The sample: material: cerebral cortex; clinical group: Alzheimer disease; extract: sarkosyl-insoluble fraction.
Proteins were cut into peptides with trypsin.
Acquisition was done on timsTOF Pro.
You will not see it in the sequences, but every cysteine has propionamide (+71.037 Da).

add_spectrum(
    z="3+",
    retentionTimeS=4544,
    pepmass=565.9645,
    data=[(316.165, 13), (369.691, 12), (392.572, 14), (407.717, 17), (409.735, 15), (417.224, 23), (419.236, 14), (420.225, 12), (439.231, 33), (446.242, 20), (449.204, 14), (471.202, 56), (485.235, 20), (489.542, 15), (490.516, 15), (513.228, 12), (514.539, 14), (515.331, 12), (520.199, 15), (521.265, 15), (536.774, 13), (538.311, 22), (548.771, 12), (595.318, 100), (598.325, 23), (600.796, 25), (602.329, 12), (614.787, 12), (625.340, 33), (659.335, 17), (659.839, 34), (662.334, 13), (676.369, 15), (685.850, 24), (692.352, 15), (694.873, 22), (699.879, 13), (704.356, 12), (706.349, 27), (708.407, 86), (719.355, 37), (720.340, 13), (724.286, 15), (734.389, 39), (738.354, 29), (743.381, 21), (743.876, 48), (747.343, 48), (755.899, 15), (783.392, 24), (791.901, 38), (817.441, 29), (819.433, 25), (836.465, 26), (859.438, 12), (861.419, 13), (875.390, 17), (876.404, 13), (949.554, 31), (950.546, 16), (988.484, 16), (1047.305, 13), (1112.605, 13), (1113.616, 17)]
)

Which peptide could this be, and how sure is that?
IDAFHYIQLGTVYR (confidence 99%)

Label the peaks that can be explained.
{"595.318": "y5", "708.407": "y6", "747.343": "b6", "734.389": "y12²⁺", "791.901": "y13²⁺", "625.340": "y10²⁺", "949.554": "y8", "836.465": "y7", "819.433": "y7-NH3", "783.392": "y13-NH3²⁺", "1113.616": "y9 M+1", "988.484": "b8", "521.265": "y4-NH3", "419.236": "y3-H2O", "1112.605": "y9", "420.225": "y3-NH3"}

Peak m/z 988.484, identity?
At m/z 988.484 the ion is b8, which denotes the first 8 residues (IDAFHYIQ), charge 1+.

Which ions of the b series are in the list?
b6 and b8.